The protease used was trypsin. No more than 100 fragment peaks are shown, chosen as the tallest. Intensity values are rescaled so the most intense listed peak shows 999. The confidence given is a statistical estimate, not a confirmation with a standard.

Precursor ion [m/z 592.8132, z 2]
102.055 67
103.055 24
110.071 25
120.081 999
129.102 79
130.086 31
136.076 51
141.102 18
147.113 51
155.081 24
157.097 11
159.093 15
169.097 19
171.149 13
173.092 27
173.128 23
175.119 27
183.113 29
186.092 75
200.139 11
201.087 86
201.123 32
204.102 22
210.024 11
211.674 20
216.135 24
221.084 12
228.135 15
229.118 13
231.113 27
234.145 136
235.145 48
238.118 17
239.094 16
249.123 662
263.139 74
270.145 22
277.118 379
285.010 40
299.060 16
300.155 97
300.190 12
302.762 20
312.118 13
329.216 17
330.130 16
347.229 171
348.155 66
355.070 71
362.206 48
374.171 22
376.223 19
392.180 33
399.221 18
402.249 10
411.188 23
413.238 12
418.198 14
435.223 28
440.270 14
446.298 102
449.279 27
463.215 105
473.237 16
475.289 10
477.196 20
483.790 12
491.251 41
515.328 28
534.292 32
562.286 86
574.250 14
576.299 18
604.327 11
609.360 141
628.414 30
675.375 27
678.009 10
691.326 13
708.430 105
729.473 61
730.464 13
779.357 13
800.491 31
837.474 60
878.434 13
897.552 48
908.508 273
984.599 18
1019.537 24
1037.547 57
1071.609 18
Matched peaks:
mz,ion
147.113,y1
234.145,y2
347.229,y3
446.298,y4
609.360,y5
708.430,y6
837.474,y7
908.508,y8
1037.547,y9
277.118,b2
348.155,b3
477.196,b4
129.102,y1-18
130.086,y1-17
216.135,y2-18
329.216,y3-18
1019.537,y9-18
249.123,a2
173.092,internal-T[Formyl]A-28
173.128,internal-LS-28
183.113,internal-LS-18
201.087,internal-T[Formyl]A
201.123,internal-LS
229.118,internal-EV
235.145,internal-VY-28
263.139,internal-VY
300.155,internal-AEV
300.190,internal-VLS
312.118,internal-T[Formyl]AE-18
330.130,internal-T[Formyl]AE
362.206,internal-VYV
374.171,internal-EVY-18
376.223,internal-YVL
392.180,internal-EVY
475.289,internal-VYVL
491.251,internal-EVYV
102.055,imm. E
120.081,imm. F
136.076,imm. Y
Rank 1: FT[Formyl]AEVYVLSK (highly likely, 85%); alternatively [Formyl]-FTAEVYVLSK (less likely, 5%)
Mods: formylation on T2 | Calculated monoisotopic mass: 1183.6125 Da | Matched intensity: 76% | Bond coverage: 9 of 9 | Neutral mass: 1183.612 Da